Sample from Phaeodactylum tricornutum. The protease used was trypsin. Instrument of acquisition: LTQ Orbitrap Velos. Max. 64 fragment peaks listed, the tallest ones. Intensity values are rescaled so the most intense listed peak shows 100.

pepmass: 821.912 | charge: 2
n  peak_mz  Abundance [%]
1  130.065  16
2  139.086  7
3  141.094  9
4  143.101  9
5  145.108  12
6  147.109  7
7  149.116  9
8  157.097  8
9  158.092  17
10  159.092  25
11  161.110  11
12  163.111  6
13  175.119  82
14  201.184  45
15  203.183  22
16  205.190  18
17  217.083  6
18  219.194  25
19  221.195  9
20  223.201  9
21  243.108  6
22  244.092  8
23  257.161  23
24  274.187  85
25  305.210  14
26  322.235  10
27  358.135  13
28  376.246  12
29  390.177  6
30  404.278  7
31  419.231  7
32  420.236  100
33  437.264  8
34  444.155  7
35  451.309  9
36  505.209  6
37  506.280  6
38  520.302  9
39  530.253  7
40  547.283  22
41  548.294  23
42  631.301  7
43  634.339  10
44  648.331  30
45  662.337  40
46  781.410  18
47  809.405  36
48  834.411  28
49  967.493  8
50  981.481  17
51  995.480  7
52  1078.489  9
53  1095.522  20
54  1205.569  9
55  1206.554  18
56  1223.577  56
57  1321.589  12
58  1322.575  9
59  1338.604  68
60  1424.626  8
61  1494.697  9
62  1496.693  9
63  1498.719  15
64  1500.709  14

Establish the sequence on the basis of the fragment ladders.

The precursor's neutral mass is 1641.809 Da, given m/z 821.912 and charge 2+.

y series (read from the C-terminus; start 19.018, water plus a proton):
y1 175.119: +156.101 = R
y2 274.187: +99.068 = V
y ion 547.283: +273.096 = a mass that would fit C(+57.02) + L/I, or S + W
y ion 648.331: +101.048 = T
y ion 834.411: +186.080 = W
y ion 981.481: +147.070 = F
y ion 1095.522: +114.041 = N
y ion 1223.577: +128.055 = Q
Mass difference, last y ion to MH+: 419.24 = D with the terminal +304.21

b ions, from the N-terminus, starting at a proton (1.007):
b1 420.236: +419.229 = D with the terminal +304.21
b2 548.294: +128.058 = Q
b3 662.337: +114.043 = N
b4 809.405: +147.068 = F
b5 995.480: +186.075 = W

Result: [iTRAQ8plex]-DQNFWT[273.096]VR, incomplete where a mass is shown.

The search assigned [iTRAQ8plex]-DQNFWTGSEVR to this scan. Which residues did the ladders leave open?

273.096: GSE, 273.096 by calculation
Calculated mass 1641.805 Da; observed 1641.809 Da.

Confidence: 0.99
Assigned peaks: y1-NH3 at 158.092 | Imm-W at 159.092 | y1 at 175.119 | internal SE at 217.083 | internal QN at 243.108 | y2-NH3 at 257.161 | y2 at 274.187 | intact tag at 305.210 | internal QNF at 390.177 | b1 at 420.236 | a2 at 520.302 | y5-NH3 at 530.253 | y5 at 547.283 | b2 at 548.294 | y6-NH3 at 631.301 | a3 at 634.339 | y6 at 648.331 | b3 at 662.337 | a4 at 781.410 | b4 at 809.405 | y7 at 834.411 | a5 at 967.493 | y8 at 981.481 | b5 at 995.480 | y9-NH3 at 1078.489 | y9 at 1095.522 | y10-H2O at 1205.569 | y10-NH3 at 1206.554 | y10 at 1223.577